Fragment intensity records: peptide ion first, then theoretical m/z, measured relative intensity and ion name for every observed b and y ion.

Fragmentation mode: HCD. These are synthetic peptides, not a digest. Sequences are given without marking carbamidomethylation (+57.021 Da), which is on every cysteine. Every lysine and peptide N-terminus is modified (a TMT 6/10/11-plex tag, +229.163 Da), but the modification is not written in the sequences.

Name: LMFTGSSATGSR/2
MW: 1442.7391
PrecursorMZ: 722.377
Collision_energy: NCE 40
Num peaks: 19
175.119 60 y1
262.151 6 y2
319.172 13 y3
343.254 100 b1
420.220 9 y4
474.295 52 b2
491.257 8 y5
551.253 1 y11²⁺
578.289 6 y6
621.363 22 b3
665.321 4 y7
779.432 12 b5
823.390 14 y9
866.464 10 b6
953.496 10 b7
970.459 14 y10
1024.533 4 b8
1101.499 19 y11
1125.581 2 b9

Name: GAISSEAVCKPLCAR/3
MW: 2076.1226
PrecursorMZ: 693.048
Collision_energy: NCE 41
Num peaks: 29
175.119 100 y1
246.156 20 y2
287.192 48 b1
358.229 94 b2
406.187 13 y3
471.313 61 b3
487.294 8 y6²⁺
558.345 51 b4
567.310 18 y7²⁺
616.324 99 y5
616.844 13 y8²⁺
645.377 42 b5
652.362 24 y9²⁺
731.410 31 b10²⁺
760.400 10 y11²⁺
774.419 97 b6
803.916 15 y12²⁺
836.479 11 b12²⁺
845.457 86 b7
860.458 12 y13²⁺
944.525 30 b8
952.013 27 b14²⁺
973.581 10 y6
1104.556 11 b9
1133.612 36 y7
1232.681 17 y8
1303.718 16 y9
1432.760 9 y10
1606.824 14 y12

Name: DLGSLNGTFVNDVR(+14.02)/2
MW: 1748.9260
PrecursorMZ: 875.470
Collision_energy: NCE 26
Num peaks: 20
189.135 10 y1
288.203 100 y2
345.197 11 b1
458.281 8 b2
515.303 4 b3
517.273 2 y4
602.335 4 b4
715.419 9 b5
763.410 1 y6
829.462 6 b6
921.479 18 y8
987.531 2 b8
1035.522 2 y9
1134.599 2 b9
1148.606 1 y10
1233.668 2 b10
1292.659 4 y12
1405.743 3 y13
1462.738 28 b12
1561.806 2 b13

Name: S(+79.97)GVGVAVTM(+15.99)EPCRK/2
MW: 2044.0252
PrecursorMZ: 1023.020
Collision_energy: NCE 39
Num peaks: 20
376.276 52 y1
397.169 32 b1
454.190 5 b2
532.377 10 y2
553.258 21 b3
610.280 10 b4
668.849 2 y9²⁺
692.407 2 y3
709.348 15 b5
718.384 2 y10²⁺
746.894 4 y11²⁺
780.385 12 b6
789.460 100 y4
824.939 6 y13²⁺
879.454 8 b7
918.503 14 y5
1166.586 5 y7
1265.654 3 y8
1336.691 4 y9
1492.781 3 y11

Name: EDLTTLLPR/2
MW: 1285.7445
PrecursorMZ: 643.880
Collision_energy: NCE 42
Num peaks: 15
175.119 58 y1
272.172 92 y2
359.213 36 b1
385.256 21 y3
474.240 100 b2
498.340 11 y4
587.324 26 b3
599.388 10 y5
688.371 32 b4
700.435 11 y6
789.419 66 b5
813.519 44 y7
902.503 30 b6
928.546 14 y8
1015.587 8 b7

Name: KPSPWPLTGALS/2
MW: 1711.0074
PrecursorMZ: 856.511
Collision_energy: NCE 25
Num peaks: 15
219.134 1 y2
448.240 3 y5
576.352 2 b6²⁺
587.428 14 b1
632.895 19 b7²⁺
658.377 16 y7
683.418 27 b8²⁺
711.929 18 b9²⁺
747.448 94 b10²⁺
771.513 4 b3
803.990 100 b11²⁺
941.509 2 y9
1054.645 17 b5
1125.594 5 y11
1264.782 3 b7